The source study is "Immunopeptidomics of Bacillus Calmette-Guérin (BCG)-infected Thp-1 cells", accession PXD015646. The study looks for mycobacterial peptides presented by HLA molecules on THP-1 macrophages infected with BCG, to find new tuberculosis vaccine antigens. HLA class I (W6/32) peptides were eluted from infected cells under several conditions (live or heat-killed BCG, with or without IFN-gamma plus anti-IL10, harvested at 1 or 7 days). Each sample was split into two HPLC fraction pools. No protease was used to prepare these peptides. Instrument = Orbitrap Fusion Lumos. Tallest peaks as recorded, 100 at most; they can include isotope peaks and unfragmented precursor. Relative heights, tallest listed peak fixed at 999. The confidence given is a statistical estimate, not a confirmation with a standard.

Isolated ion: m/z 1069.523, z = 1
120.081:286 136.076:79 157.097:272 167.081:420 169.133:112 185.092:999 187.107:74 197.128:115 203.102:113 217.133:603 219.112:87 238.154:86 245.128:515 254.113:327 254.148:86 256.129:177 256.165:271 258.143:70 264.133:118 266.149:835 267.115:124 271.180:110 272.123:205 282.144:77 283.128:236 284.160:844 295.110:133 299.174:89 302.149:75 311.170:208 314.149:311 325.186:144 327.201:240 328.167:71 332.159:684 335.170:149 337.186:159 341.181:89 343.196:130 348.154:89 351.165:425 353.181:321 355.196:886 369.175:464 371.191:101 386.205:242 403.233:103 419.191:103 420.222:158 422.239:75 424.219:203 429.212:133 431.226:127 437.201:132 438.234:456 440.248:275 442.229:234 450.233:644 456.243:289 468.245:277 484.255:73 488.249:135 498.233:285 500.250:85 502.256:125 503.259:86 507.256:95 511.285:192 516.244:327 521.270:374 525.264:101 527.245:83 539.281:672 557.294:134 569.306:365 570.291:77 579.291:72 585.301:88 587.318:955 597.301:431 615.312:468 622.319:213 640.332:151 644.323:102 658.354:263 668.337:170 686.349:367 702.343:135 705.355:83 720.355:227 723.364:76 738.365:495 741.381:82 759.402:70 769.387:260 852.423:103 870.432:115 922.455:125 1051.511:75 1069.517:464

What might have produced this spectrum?
FPSPSVATTY - 99%

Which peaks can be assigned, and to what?
120.081 F immonium, 136.076 Y immonium, 217.133 a2, 245.128 b2, 254.113 internal-SPS-H2O, 258.143 internal-SVA, 264.133 internal-PSP-H2O, 266.149 internal-PSV-H2O, 272.123 internal-SPS, 282.144 internal-PSP, 283.128 y2, 284.160 internal-PSV, 332.159 b3, 355.196 internal-PSVA, 369.175 internal-PSPS, 371.191 internal-SPSV, 429.212 b4, 437.201 y4-H2O, 456.243 internal-PSVAT, 468.245 internal-PSPSV, 488.249 a5, 498.233 b5-H2O, 516.244 b5, 539.281 internal-PSPSVA, 557.294 internal-PSVATT, 587.318 a6, 597.301 b6-H2O, 615.312 b6, 658.354 a7, 668.337 b7-H2O, 686.349 b7, 720.355 y7-H2O, 738.365 y7, 769.387 b8-H2O, 870.432 b9-H2O, 922.455 y9, 1051.511 p-H2O, 1069.517 p